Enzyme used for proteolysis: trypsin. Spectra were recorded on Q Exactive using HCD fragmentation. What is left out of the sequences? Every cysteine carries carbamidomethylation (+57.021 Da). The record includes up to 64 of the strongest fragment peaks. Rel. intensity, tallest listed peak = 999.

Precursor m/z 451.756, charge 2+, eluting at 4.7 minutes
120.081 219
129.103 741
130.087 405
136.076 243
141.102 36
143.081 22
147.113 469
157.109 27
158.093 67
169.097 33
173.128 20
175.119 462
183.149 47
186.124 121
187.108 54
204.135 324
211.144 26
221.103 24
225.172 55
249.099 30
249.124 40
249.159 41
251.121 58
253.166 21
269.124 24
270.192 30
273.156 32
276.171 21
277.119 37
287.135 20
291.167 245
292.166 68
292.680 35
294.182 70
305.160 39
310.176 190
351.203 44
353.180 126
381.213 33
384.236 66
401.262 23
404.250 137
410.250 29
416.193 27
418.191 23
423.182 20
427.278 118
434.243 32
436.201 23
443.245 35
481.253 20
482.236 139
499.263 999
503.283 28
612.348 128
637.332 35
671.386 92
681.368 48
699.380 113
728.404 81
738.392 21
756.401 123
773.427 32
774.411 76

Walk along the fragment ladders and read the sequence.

Converting the precursor at m/z 451.756 (2+) to neutral mass gives 901.497 Da.

Stepping through the y ions from the C-terminus, beginning from water plus a proton (19.018):
y1 147.113: +128.095 = K
y2 204.135: +57.022 = G
y3 291.167: +87.032 = S
y4 404.250: +113.083 = L/I
Gap from the last y ion to MH+: 498.25 = residues not identified by this step

b ions read from the N-terminal end; the starting point is a proton (1.007):
b2 270.192: +269.185 = a gap (could be L/I + R, in either order)
b3 384.236: +114.044 = N
b4 499.263: +115.027 = D
b5 612.348: +113.085 = L/I
b6 699.380: +87.032 = S
b7 756.401: +57.021 = G
Gap between the last b ion and the whole peptide (MH+, less water): 128.09 = K

Sequence with mass gaps: (269.185 Da)NDLSGK. L = Leu or Ile.

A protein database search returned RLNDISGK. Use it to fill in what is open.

269.185 = RL (calculated 269.185)
Calculated mass 901.498 Da; observed 901.497 Da.

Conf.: 99%
What each peak is:
y1-H2O 129.10
y1-NH3 130.09
y1 147.11
y2-H2O 186.12
y2-NH3 187.11
y2 204.14
b2-NH3 253.17
b2 270.19
y3-H2O 273.16
y3 291.17
b3 384.24
y4 404.25
prec-NH3 2+ 443.25
b4-H2O 481.25
b4-NH3 482.24
b4 499.26
b5 612.35
a6 671.39
b6-H2O 681.37
b6 699.38
a7 728.40
b7-H2O 738.39
b7 756.40